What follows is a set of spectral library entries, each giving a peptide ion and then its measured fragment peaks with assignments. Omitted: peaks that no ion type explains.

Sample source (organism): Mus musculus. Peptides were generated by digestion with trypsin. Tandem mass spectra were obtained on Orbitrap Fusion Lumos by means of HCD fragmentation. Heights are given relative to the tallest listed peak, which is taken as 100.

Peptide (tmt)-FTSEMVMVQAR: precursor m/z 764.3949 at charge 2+
158.09(9) y1-NH3
175.12(30) y1
203.12(4) MV-CO internal
228.13(6) VQ internal
229.13(3) y2-NH3
230.17(100) intact tag
231.12(5) MV internal
246.16(6) y2
318.13(5) TSE internal
348.12(4) SEM internal
349.24(17) a1
357.19(4) y3-NH3
359.17(6) MVQ internal
374.21(4) y3
377.24(20) b1
447.19(4) SEMV internal
449.17(6) TSEM internal
473.28(5) y4
478.29(7) b2
565.32(6) b3
604.32(8) y5
666.37(7) a4
676.35(6) b4-H2O
694.36(43) b4
703.39(6) y6
797.41(6) a5
825.40(58) b5
834.43(22) y7
896.48(9) a6
924.47(54) b6
963.47(5) y8
1050.50(18) y9
1055.51(28) b7
1151.56(25) y10
1154.58(8) b8
1282.64(4) b9
Confidence: 0.99

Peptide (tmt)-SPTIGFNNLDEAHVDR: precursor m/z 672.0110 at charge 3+
110.07(5) imm(H)
120.08(25) imm(F)
175.12(40) y1
177.10(14) GF-CO internal
200.14(5) NL-CO internal
205.10(6) GF internal
209.10(6) AH internal
228.13(5) NL internal
229.09(6) NN internal
230.17(27) intact tag
237.13(6) HV internal
262.12(9) FN internal
263.64(12) y4++
289.21(8) a1
290.15(13) y2
317.20(37) b1
338.15(6) EAH internal
352.16(5) HVD internal
389.21(18) y3
453.17(9) DEAH internal
487.31(14) a3
497.29(16) b3-H2O
509.25(5) y4-NH3
515.30(75) b3
526.27(21) y4
597.31(31) y5
600.39(27) a4
610.38(5) b4-H2O
628.39(40) b4
667.40(5) b5-H2O
685.41(100) b5
708.34(11) y6-H2O
726.35(41) y6
804.48(15) a6
832.48(24) b6
841.38(52) y7
946.52(14) b7
954.46(16) y8
1051.48(5) y9-NH3
1060.56(13) b8
1068.51(12) y9
1182.55(9) y10
Confidence: 0.99

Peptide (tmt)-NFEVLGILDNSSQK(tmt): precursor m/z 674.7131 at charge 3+
120.08(12) imm(F)
230.17(100) intact tag
344.21(14) b1
376.28(64) y1
491.28(16) b2
504.33(21) y2
591.37(28) y3
592.33(10) a3
620.32(83) b3
678.40(19) y4
691.40(12) a4
719.39(67) b4
775.42(7) y5-NH3
792.44(18) y5
832.48(30) b5
889.50(100) b6
907.47(23) y6
1002.58(12) b7
1020.56(8) y7
Confidence: 0.99

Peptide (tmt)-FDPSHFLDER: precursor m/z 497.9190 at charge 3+
110.07(18) imm(H)
120.08(4) imm(F)
158.09(3) y1-NH3
175.12(19) y1
225.10(6) SH internal
230.17(22) intact tag
245.08(4) DE internal
257.14(5) HF-CO internal
285.13(5) HF internal
286.15(3) y2-H2O
287.13(5) y2-NH3
304.14(3) PSH-H2O internal
304.16(91) y2
322.15(3) PSH internal
349.24(6) a1
372.17(2) SHF internal
376.19(3) FLD internal
377.24(16) b1
398.20(3) b5-H2O++
402.16(5) y3-NH3
407.21(3) b5++
408.70(6) y6++
419.19(6) y3
492.27(100) b2
513.25(4) HFLD internal
515.25(2) y4-NH3
532.27(18) y4
589.32(8) b3
648.35(20) a4
658.34(18) b4-H2O
662.32(2) y5-NH3
676.35(44) b4
679.34(41) y5
785.41(3) a5
813.41(3) b5
816.40(9) y6
903.43(6) y7
1000.48(2) y8
Confidence: 0.99